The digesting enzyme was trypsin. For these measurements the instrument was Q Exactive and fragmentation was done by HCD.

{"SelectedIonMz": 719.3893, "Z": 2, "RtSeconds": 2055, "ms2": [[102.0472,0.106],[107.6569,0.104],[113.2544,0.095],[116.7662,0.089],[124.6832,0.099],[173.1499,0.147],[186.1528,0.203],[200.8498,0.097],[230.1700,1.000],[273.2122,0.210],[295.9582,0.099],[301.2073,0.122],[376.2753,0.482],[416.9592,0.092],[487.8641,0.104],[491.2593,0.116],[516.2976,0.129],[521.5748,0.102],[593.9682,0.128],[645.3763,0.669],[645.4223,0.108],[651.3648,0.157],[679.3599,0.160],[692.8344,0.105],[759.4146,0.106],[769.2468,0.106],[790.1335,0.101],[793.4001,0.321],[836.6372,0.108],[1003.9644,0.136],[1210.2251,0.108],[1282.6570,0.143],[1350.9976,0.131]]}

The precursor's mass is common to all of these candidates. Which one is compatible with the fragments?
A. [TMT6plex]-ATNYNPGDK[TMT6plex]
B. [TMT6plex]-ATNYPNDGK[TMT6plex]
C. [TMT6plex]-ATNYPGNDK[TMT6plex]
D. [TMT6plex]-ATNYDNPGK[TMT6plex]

Best fit: A

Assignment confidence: firm
Labelled peaks:
m/z 376.2753: y(1)+
m/z 645.3763: y(4)+
m/z 759.4146: y(5)+
m/z 301.2073: b(1)+
m/z 516.2976: b(3)+
m/z 679.3599: b(4)+
m/z 793.4001: b(5)+
m/z 273.2122: a(1)+
m/z 651.3648: a(4)+
m/z 230.1700: cleaved tag